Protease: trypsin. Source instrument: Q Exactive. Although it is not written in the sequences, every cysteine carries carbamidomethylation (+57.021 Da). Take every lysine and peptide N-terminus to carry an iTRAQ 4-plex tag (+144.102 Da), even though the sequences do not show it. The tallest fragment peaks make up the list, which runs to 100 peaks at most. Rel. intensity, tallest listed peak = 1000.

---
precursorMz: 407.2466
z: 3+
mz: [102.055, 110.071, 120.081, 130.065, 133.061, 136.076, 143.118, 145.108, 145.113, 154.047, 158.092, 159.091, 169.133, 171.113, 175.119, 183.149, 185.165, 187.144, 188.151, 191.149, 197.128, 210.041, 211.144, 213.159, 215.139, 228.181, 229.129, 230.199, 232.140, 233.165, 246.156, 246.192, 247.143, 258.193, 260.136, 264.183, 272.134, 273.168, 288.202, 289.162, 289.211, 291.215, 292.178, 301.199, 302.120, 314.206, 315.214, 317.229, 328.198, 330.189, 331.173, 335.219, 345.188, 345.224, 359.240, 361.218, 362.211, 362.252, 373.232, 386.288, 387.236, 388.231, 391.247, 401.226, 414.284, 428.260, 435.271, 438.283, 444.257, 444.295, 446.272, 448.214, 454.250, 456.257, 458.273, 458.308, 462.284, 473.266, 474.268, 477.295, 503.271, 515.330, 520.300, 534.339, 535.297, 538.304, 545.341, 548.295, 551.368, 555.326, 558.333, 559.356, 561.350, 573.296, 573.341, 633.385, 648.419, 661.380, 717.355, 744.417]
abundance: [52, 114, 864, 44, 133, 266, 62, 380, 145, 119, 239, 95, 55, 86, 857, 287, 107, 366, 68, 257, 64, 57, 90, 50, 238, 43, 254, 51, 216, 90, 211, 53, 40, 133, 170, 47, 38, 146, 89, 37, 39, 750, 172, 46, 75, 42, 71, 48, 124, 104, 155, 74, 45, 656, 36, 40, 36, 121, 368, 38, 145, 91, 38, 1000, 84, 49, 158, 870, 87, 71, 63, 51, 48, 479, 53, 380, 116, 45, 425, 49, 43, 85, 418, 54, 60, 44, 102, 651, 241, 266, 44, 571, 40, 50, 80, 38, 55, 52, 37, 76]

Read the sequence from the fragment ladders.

The neutral mass of the precursor (m/z 407.2466, 3+) is 1218.718 Da.

y-ion series, C-terminus onward, starting at 19.018 (water plus a proton):
y1 175.119: +156.101 = R
y2 246.156: +71.037 = A
y3 345.224: +99.068 = V
y4 458.308: +113.084 = L/I
y5 559.356: +101.048 = T
From the last y ion up to MH+: 660.37 = an unassigned stretch

With a proton (1.007) as the starting point, the b ladder from the N-terminus reads:
b1 273.168: +272.161 = Q with the terminal +144.10
b2 330.189: +57.021 = G
b3 401.226: +71.037 = A
b4 548.295: +147.069 = F
b5 661.380: +113.085 = L/I

With a calculated mass of 1218.721 Da, QGAFITLVAR is the matched peptide. Note that the steps do not separate L from I.

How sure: near certain
Assignments:
175.119: y1
246.156: y2
345.224: y3
458.308: y4
559.356: y5
273.168: b1
330.189: b2
401.226: b3
548.295: b4
661.380: b5
158.092: y1-17
229.129: y2-17
328.198: y3-17
744.417: b6-18
373.232: a3
520.300: a4
633.385: a5
314.206: internal-TLV
120.081: imm(F)
145.108: tag ion